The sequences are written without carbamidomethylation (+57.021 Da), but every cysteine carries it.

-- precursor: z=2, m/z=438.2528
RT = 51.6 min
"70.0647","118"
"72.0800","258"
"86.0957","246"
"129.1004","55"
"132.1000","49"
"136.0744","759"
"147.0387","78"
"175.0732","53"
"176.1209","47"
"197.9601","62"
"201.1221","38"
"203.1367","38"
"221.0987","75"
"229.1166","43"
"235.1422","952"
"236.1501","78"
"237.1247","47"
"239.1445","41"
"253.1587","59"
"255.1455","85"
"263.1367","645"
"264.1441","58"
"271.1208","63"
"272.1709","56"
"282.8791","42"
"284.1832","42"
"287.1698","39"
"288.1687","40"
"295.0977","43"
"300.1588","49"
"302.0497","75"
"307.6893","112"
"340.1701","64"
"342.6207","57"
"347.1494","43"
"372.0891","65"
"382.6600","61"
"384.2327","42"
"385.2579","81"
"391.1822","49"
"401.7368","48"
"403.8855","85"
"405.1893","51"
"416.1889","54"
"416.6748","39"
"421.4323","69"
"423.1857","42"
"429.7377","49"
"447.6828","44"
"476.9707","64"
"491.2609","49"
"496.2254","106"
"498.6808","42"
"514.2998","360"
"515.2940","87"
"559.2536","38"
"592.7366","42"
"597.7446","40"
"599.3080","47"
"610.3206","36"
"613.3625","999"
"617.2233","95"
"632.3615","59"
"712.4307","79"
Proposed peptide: YVVEIPR
Assignment confidence: 99%
Modifications: none | Molecular formula: C41H66N10O11 | Bond coverage: 5 of 6 | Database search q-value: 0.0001 | Protein match: Deoxyribonuclease (HFX_0728, I3R2J1) | Location: 22-28 | Species: Haloferax mediterranei | Precursor neutral mass: 874.491 Da | Order not fixed by the main ion series: P6-R7
Labelled peaks: 272.1709 (y2 +PR), 385.2579 (y3 +I), 514.2998 (y4 +E), 613.3625 (y5 +V), 712.4307 (y6 +V), 263.1367 (b2 +YV), 255.1455 (y2-17), 235.1422 (a2), 429.7377 (precursor-17^2+), 201.1221 (internal-VE-28), 229.1166 (internal-VE), 70.0647 (Imm-P), 72.0800 (Imm-V), 86.0957 (Imm-L/I), 136.0744 (Imm-Y)

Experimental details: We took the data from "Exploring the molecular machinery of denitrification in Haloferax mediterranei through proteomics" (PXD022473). The sample was obtained from Haloferax mediterranei ATCC 33500. The sample: strain: R-4 (ATCC 33500); material: membrane fraction (detergent micelles); genotype: wild type; treatment: anaerobic with 50 mM nitrate (denitrifying); time: 6 days anaerobic incubation; medium: 20% salt water with 0.5% yeast extract; extract: Triton X-100 solubilised membrane proteins; method: reversed-phase peptide LC, positive ESI QTOF, Auto MS/MS. The proteins had been digested by trypsin. Fragmentation was done with CID.